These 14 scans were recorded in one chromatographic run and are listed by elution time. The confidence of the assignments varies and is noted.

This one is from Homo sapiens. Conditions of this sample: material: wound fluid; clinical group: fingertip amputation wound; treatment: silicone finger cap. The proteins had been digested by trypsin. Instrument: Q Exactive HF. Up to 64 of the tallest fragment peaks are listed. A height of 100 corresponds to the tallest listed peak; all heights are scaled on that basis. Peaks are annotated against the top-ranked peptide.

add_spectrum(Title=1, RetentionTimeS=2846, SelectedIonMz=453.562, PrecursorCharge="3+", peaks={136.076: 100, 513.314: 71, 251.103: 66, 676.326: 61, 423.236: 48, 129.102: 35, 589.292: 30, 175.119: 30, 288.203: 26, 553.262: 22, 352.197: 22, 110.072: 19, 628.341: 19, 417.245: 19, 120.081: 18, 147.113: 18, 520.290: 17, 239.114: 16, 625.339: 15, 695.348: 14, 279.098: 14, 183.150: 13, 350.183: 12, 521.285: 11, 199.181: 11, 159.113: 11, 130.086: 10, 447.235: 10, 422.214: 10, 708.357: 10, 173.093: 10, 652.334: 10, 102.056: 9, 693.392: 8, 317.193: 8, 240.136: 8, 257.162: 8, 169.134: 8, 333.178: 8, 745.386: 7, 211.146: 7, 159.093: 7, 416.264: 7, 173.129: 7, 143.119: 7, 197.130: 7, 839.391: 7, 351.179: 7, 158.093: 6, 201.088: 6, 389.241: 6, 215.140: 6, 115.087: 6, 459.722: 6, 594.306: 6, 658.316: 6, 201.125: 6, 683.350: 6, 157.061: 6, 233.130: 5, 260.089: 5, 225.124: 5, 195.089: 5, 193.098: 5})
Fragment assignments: y(1) +R 175.119; y(2) +L 288.203; y(3) +E 417.245; y(4) +D(cam) 589.292; y(5) +S 676.326; y(6) +Y 839.391; b(2) +TH 239.114; b(3) +L 352.197; b(4) +A 423.236; b(5) +P 520.290; b(6) +Y 683.350; y(1)-NH3 158.093; y(5)-H2O 658.316; y(7)-H2O++ 459.722; b(6)-H2O++ 333.178; YS internal 251.103; SD(cam) internal 260.089; immonium E 102.056; immonium H 110.072; immonium Y 136.076
Leading candidate: THLAPYSD(cam)ELR (prob. 70%)

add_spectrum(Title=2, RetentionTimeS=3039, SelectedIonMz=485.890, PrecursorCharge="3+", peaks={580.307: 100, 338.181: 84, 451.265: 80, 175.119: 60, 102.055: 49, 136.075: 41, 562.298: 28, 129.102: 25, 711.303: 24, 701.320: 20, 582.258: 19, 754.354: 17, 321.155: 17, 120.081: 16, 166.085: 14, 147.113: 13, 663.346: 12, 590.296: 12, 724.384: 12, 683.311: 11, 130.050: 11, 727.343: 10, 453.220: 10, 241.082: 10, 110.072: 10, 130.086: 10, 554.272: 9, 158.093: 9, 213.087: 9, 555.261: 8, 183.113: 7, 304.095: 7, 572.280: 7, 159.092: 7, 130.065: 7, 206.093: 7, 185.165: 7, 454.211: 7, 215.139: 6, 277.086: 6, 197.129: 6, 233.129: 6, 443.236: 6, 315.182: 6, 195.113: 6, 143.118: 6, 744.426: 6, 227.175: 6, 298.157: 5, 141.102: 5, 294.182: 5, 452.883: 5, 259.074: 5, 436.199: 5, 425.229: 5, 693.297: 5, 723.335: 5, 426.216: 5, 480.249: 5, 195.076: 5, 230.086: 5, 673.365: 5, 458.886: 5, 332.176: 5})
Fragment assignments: no ion series assigned
Leading candidate: no reliable match

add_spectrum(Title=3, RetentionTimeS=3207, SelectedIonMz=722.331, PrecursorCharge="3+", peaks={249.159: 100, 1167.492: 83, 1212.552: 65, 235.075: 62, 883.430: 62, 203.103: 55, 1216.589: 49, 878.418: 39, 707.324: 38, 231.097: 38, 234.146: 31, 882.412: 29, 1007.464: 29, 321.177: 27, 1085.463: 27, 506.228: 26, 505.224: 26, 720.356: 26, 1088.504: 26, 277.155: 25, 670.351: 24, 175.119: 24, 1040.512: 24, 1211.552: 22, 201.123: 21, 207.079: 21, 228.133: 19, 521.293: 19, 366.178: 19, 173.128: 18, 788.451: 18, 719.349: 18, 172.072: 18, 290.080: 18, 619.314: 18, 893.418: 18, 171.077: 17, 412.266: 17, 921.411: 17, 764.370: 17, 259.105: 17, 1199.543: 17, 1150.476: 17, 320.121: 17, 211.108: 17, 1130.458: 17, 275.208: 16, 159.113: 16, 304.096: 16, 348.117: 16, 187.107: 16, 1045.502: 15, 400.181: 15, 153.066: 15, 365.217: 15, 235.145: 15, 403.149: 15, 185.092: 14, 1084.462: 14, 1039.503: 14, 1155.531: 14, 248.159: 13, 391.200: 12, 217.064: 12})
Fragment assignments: y(2) +KK 275.208; y(3) +H 412.266; y(5) +EE 670.351; y(8) +TC(cam)R(cit) 1088.504; b(2) +M(ox)S 235.075; y(9)-NH3 1199.543; b(2)-CH4SO 171.077; b(2)-H2O 217.064; b(3)-H2O 304.096; a(2) 207.079
Leading candidate: M(ox)SSYAFFVQTC(cam)R(cit)EEHKK (prob. 40%)

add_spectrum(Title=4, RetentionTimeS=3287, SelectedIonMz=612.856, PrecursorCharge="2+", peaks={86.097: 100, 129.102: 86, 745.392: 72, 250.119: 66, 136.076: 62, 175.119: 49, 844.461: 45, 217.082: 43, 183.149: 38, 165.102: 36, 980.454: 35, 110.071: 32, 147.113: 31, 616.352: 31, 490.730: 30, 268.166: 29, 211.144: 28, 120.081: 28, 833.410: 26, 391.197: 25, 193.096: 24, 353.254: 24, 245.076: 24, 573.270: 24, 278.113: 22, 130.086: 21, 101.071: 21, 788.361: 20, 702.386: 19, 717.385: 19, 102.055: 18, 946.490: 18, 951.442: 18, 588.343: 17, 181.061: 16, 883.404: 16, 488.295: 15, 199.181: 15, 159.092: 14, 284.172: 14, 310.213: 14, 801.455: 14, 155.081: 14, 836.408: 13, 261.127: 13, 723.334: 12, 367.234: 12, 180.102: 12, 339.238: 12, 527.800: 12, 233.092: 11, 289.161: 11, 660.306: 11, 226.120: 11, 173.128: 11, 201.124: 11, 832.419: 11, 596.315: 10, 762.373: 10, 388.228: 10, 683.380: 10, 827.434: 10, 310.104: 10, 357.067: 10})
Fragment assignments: y(1) +R 175.119; y(4) +GR(cit)V 488.295; y(5) +Q 616.352; y(6) +E 745.392; y(7) +V 844.461; y(9)++ +PL 527.800; b(3) +LGP 268.166; y(7)-NH3 827.434; PLV internal 310.213; GPLV internal 367.234; immonium L/I 86.097; immonium Q 101.071; immonium E 102.055
Leading candidate: LGPLVEQGR(cit)VR (prob. 90%)
Monoisotopic mass: 1223.6986 Da; Intensity explained: 28%; Protein: Apolipoprotein E (APOE, P02649)

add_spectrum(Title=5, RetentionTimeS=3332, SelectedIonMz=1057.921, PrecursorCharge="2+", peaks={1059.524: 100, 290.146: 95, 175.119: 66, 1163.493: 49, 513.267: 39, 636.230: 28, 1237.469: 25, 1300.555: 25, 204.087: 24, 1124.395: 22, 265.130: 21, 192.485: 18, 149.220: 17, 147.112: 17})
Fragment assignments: y(1) +R 175.119; y(2) +D 290.146; y(5) +C(cam)AD 636.230; y(10) 1163.493; y(11) +H 1300.555; b(2) +(fo)-VH 265.130; b(9) 1124.395; b(10) +L 1237.469
Leading candidate: (fo)-VHTEC(cam)C(cam)HGDLLEC(cam)ADDR (prob. 80%)

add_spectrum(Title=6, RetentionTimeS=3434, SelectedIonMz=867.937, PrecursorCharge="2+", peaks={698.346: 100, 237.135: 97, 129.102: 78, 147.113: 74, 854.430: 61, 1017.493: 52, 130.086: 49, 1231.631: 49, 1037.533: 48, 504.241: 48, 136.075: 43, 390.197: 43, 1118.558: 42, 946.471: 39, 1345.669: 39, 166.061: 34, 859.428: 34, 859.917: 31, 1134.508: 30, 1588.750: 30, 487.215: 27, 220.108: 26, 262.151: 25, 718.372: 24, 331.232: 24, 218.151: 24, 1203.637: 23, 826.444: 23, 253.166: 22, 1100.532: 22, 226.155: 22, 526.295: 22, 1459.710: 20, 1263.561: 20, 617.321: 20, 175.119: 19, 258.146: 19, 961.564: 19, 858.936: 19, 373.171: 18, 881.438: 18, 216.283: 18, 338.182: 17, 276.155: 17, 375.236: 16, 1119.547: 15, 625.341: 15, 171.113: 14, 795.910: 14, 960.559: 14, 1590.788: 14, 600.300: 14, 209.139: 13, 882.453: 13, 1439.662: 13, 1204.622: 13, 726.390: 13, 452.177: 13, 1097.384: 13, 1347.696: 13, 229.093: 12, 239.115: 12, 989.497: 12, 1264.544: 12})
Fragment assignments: y(1) +K 147.113; y(2) +E 276.155; y(3) +N 390.197; y(4) +N 504.241; y(5) +L 617.321; y(6) +T 718.372; y(7) +Y 881.438; y(9) +GV 1037.533; y(13) 1439.662; b(4) 526.295; b(6) +GD 698.346; b(8) +GV 854.430; b(9) +Y 1017.493; b(10) +T 1118.558; b(11) +L 1231.631; b(12) +N 1345.669; b(13) +N 1459.710; b(14) +E 1588.750; y(1)-H2O 129.102; y(1)-NH3 130.086; y(2)-H2O 258.146; y(3)-NH3 373.171; y(4)-NH3 487.215; y(5)-NH3 600.300; b(10)-H2O 1100.532; a(8) 826.444; a(9) 989.497; a(11) 1203.637; parent-H2O++ 858.936; parent-NH3++ 859.428; NN internal 229.093; immonium Y 136.075
Leading candidate: (+26)-LRTEGDGVYTLNNEK (prob. 75%)

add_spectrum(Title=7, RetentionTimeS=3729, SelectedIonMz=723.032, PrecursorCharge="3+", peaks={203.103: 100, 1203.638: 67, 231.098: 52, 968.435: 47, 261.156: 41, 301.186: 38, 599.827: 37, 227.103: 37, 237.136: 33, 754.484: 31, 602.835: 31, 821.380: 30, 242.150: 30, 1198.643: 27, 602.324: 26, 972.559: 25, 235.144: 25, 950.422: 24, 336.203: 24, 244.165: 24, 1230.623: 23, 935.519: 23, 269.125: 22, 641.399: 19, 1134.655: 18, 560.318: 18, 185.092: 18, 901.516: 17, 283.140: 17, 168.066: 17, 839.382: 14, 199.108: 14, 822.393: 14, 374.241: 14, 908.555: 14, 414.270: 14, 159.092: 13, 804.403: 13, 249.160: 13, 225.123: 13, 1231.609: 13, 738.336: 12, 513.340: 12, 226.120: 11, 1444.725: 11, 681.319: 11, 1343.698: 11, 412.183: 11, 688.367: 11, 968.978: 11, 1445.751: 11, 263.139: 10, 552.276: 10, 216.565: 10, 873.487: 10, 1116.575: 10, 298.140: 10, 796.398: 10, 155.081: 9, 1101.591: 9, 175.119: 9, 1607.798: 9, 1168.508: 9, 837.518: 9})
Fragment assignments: y(2) +PK 244.165; y(3) +G 301.186; y(4) +L 414.270; y(5) +V 513.340; y(6) +Q 641.399; y(7) +L 754.484; y(8) +M(ox) 901.516; y(9) +A 972.559; y(10) +E 1101.591; y(11) +P 1198.643; y(11)++ 599.827; b(2) +VH 237.136; b(3) +V 336.203; b(5) +SE 552.276; b(6) +E 681.319; b(7) +G 738.336; b(8) +T 839.382; b(9) +E 968.435; y(8)-CH4SO 837.518; y(9)-CH4SO 908.555; y(11)-CH4SO 1134.655; b(8)-H2O 821.380; b(9)-H2O 950.422; PEA internal 298.140
Leading candidate: VHVSEEGTEPEAM(ox)LQVLGPK isolated at M+1 (prob. 90%)
Monoisotopic mass: 2165.0674 Da; Intensity explained: 38%

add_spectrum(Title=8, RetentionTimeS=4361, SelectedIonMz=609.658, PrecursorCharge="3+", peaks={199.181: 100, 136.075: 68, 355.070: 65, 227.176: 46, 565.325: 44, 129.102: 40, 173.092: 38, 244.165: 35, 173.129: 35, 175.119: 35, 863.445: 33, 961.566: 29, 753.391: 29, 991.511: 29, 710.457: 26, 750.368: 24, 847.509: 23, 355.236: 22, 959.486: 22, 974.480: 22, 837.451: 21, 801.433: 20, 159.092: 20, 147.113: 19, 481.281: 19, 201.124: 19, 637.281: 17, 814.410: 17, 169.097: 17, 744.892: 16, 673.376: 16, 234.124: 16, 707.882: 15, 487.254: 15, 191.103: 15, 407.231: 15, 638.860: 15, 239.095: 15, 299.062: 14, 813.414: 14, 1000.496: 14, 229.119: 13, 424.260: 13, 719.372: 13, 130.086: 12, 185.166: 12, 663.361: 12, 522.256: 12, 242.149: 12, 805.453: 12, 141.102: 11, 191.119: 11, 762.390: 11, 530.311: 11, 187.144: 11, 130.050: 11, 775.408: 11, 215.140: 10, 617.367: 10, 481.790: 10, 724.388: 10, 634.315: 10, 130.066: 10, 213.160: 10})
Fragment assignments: y(2) +AT 191.103; b(6) 710.457; b(7) +H 847.509; b(7)++ 424.260; b(8)++ +N 481.281; b(10)++ +PA 565.325; b(11)++ +F 638.860; b(13)++ +C(cam)S 762.390; y(2)-H2O 173.092; b(13)-H2O++ 753.391
Leading candidate: VRVELLHNPAFC(cam)SLAT (prob. 90%)
Monoisotopic mass: 1825.9509 Da; Intensity explained: 17%; Protein: Complement C3 (C3, P01024)

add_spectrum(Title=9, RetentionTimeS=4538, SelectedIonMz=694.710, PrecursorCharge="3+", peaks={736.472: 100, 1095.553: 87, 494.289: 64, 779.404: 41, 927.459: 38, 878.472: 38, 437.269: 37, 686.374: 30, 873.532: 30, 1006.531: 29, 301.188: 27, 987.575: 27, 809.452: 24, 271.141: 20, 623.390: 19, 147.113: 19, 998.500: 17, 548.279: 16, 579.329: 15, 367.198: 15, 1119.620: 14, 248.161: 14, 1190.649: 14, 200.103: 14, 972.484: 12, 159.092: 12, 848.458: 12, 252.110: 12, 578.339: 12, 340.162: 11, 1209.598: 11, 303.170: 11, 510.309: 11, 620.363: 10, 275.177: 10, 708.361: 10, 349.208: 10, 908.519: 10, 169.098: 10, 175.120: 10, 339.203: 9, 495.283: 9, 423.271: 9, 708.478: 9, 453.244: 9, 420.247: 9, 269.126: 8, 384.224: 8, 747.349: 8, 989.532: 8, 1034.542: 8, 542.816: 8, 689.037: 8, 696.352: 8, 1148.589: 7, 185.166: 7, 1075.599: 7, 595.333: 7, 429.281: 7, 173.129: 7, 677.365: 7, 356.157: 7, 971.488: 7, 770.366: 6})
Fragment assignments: y(1) +K 147.113; y(2) +T 248.161; y(3) +T 349.208; y(4) +A 420.247; y(6) +SL 620.363; y(8) +FC(cam) 927.459; y(9) +A 998.500; y(10) +P 1095.553; y(10)++ 548.279; y(11) +N 1209.598; b(4) 510.309; b(5) +L 623.390; b(6) +L 736.472; b(7) +H 873.532; b(7)++ 437.269; b(8) +N 987.575; b(8)++ 494.289; b(9)++ +P 542.816; b(10)++ +A 578.339; a(6) 708.478; parent-NH3+++ 689.037; PA internal 169.098; HN internal 252.110
Leading candidate: (+26)-VRVELLHNPAFC(cam)SLATTK (prob. 60%)

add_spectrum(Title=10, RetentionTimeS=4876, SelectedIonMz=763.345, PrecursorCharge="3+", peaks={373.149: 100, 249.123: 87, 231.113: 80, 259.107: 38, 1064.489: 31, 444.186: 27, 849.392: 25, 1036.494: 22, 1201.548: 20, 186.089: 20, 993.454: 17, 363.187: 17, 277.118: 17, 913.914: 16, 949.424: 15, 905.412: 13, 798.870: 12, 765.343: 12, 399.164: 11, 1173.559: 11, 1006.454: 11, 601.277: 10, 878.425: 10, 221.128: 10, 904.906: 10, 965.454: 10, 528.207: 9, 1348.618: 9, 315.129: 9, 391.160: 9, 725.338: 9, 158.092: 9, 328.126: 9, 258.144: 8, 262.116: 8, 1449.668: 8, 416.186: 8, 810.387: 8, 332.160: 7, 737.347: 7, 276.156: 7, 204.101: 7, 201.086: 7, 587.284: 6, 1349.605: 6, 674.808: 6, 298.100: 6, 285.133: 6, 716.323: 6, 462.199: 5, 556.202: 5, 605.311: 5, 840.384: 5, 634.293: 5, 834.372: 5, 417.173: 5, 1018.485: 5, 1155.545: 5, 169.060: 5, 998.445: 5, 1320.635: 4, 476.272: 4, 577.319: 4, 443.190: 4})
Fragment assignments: y(2) +EK 276.156; y(3) +S 363.187; y(4) +L 476.272; y(5) +T(fo) 605.311; y(6) +C(cam) 765.343; y(7) +I 878.425; y(8) +D 993.454; y(9) +A 1064.489; y(10) +H 1201.548; y(10)++ 601.277; y(11) +F 1348.618; y(11)++ 674.808; y(12) +T 1449.668; y(12)++ 725.338; y(13)++ +F 798.870; y(14)++ +T 849.392; y(15)++ +E 913.914; y(16)++ +A 949.424; y(17)++ +N 1006.454; b(2) +EF 277.118; b(3) +N 391.160; b(4) +A 462.199; y(2)-H2O 258.144; y(12)-H2O++ 716.323; y(14)-H2O++ 840.384; y(15)-H2O++ 904.906; b(2)-H2O 259.107; b(3)-H2O 373.149; b(4)-H2O 444.186; a(2) 249.123; NA-CO internal 158.092; NA internal 186.089; AE internal 201.086; FN internal 262.116; FH internal 285.133; NAE internal 315.129; y(15)-H2O++ isotope 905.412
Leading candidate: EFNAETFTFHADIC(cam)T(fo)LSEK (prob. 90%)
Monoisotopic mass: 2287.0103 Da; Intensity explained: 70%; Protein: Albumin (ALB, P02768)

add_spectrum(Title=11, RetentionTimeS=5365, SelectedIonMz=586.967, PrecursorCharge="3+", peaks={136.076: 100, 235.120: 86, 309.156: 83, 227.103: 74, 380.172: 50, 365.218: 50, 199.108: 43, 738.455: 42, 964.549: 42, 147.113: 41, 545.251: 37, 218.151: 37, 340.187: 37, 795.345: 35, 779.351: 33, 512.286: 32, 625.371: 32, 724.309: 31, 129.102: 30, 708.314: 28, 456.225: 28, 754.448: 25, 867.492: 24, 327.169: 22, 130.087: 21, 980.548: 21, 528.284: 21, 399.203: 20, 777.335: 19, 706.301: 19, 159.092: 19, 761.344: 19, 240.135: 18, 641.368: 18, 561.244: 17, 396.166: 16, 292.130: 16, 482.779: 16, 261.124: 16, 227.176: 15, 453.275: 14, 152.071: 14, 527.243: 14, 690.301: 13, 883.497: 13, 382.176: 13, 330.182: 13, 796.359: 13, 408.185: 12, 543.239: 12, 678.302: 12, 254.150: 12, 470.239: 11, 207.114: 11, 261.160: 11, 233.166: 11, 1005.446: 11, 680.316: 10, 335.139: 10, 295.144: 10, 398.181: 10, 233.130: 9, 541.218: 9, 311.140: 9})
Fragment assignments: no ion series assigned
Leading candidate: unknown

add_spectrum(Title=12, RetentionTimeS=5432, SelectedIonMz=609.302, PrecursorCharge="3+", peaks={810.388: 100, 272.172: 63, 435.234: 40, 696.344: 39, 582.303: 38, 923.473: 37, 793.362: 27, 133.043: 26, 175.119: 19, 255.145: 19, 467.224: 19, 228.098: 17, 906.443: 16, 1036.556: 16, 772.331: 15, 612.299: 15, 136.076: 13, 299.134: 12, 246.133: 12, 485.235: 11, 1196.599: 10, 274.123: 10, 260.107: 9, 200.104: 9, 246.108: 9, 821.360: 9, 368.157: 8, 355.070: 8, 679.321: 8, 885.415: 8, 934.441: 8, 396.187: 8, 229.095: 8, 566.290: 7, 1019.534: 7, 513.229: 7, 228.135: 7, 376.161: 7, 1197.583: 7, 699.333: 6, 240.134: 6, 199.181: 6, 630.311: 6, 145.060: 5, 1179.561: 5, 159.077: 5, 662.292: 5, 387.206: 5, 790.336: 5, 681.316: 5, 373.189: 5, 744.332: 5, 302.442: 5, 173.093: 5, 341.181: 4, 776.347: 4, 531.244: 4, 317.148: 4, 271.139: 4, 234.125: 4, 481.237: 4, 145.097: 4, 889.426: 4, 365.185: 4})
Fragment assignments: y(1) +R 175.119; y(2) +P 272.172; y(3) +Y 435.234; y(4) +F 582.303; y(5) +N 696.344; y(6) +N 810.388; y(7) +L 923.473; y(8) +L 1036.556; y(9) +C(cam) 1196.599; b(2) +SG 145.060; b(3) +T 246.108; b(4) +A 317.148; b(6) +S(fo)V 531.244; b(7) +V 630.311; b(8) +C(cam) 790.336; y(2)-NH3 255.145; y(5)-NH3 679.321; y(6)-NH3 793.362; y(7)-NH3 906.443; y(8)-NH3 1019.534; y(9)-NH3 1179.561; b(3)-H2O 228.098; b(4)-H2O 299.134; b(6)-H2O 513.229; b(7)-H2O 612.299; b(8)-H2O 772.331; b(9)-H2O 885.415; TA-CO internal 145.097; GT internal 159.077; TA internal 173.093; LN internal 228.135; NN internal 229.095; VC(cam) internal 260.107; C(cam)L internal 274.123; VC(cam)L internal 373.189; NNF internal 376.161; C(cam)LL internal 387.206; immonium C(cam) 133.043; immonium Y 136.076
Leading candidate: SGTAS(fo)VVC(cam)LLNNFYPR (prob. 85%)
Monoisotopic mass: 1824.8829 Da; Intensity explained: 79%

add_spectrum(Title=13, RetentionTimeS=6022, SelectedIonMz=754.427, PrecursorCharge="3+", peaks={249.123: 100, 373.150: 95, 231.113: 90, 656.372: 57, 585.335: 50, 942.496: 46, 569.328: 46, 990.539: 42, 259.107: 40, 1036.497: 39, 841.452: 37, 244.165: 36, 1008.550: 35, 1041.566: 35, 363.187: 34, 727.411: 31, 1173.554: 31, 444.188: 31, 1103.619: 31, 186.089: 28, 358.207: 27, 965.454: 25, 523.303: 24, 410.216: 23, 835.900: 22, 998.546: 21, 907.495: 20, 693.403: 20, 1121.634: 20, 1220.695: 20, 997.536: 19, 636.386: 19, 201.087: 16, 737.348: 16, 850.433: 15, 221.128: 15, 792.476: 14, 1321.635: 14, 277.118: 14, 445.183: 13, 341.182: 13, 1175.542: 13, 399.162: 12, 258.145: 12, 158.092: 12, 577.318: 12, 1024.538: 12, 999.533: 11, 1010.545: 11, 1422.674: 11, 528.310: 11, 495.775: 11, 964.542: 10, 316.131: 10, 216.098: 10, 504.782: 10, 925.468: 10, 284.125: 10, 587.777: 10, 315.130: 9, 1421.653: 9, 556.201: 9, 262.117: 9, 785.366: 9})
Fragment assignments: y(2) +PK 244.165; y(3) +N 358.207; y(5) +GL 528.310; y(6) +G 585.335; y(7) +A 656.372; y(8) +A 727.411; y(9) +N 841.452; y(10) +T 942.496; y(11) +V 1041.566; b(3) +(+26)-VFH 410.216; b(4) +L 523.303; b(5) +L 636.386; b(6) +G 693.403; b(7) +V 792.476; b(8) +D 907.495; b(9) +T 1008.550; b(9)++ 504.782; b(10) +L 1121.634; b(11) +V 1220.695; y(3)-NH3 341.182; y(10)-NH3 925.468; y(11)-NH3 1024.538; b(9)-H2O 990.539; b(9)-H2O++ 495.775; b(10)-H2O 1103.619; NA-CO internal 158.092; NA internal 186.089; TN internal 216.098
Leading candidate: (+26)-VFHLLGVDTLVVTNAAGGLNPK (prob. 50%)

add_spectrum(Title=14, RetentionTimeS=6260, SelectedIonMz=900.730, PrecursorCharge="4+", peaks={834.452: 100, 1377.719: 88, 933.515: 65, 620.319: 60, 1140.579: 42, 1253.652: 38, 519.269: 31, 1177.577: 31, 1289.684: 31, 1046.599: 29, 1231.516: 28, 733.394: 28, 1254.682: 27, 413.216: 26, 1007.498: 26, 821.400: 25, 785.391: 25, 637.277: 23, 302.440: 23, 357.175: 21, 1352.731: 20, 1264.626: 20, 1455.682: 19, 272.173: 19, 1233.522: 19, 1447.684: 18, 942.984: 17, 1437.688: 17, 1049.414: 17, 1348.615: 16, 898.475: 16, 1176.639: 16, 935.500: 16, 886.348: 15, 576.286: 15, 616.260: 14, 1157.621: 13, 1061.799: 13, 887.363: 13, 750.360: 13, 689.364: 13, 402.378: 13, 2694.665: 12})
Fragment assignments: no ion series assigned
Leading candidate: no reliable match